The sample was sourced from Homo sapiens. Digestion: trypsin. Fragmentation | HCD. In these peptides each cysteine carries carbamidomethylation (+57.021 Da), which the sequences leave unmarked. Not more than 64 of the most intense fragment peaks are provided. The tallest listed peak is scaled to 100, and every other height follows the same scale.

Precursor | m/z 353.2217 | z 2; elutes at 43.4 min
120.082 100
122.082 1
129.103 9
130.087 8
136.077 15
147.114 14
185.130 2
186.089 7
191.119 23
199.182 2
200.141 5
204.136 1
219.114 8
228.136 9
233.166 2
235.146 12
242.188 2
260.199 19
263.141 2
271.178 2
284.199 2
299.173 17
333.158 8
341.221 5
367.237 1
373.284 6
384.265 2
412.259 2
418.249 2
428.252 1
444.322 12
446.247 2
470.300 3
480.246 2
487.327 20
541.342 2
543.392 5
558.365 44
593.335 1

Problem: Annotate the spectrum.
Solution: y1 (147.114), y2 (260.199), y3 (373.284), y4 (487.327), y5 (558.365), b2 (219.114), b3 (333.158), b4 (446.247), y1-H2O (129.103), y1-NH3 (130.087), y2-H2O (242.188), y4-NH3 (470.300), y5-NH3 (541.342), a2 (191.119), a4 (418.249), internal AN (186.089), internal NL-CO (200.141), internal NL (228.136), internal ANL (299.173), internal NLI (341.221), internal ANLI (412.259), immonium F (120.082)

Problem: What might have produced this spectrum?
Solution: FANLIK [98%]

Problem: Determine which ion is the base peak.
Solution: It is immonium F at m/z 120.082: the immonium ion of phenylalanine.

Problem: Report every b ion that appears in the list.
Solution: b2, b3 and b4.

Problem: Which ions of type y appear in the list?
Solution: y1, y2, y3, y4 and y5.